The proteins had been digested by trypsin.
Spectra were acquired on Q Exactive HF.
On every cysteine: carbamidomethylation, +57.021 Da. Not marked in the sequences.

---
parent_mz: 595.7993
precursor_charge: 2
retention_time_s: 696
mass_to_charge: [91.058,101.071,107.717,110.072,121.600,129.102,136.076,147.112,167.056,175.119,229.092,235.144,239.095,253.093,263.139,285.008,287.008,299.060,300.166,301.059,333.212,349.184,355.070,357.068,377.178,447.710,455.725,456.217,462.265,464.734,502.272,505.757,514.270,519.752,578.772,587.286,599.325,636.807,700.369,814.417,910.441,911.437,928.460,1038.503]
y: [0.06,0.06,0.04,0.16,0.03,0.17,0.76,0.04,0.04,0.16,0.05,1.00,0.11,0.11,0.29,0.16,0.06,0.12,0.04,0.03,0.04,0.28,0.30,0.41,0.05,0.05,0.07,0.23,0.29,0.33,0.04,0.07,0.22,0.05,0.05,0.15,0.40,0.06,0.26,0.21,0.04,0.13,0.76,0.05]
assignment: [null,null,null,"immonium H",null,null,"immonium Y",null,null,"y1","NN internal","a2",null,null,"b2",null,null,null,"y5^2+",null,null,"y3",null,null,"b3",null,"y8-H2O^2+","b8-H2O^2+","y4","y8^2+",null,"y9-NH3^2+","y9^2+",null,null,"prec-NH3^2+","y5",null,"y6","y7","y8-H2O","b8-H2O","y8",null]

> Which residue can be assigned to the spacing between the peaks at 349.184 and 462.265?
The gap comes to 113.081. The residue that fits is leucine or isoleucine (L/I), residue mass 113.084.

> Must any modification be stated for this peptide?
Modifications to report: none.

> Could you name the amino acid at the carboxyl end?
Arginine [R].

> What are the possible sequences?
#1 YVNNTHLSSR, 0.99

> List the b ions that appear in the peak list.
b2 and b3.

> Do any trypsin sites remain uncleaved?
No missed cleavages.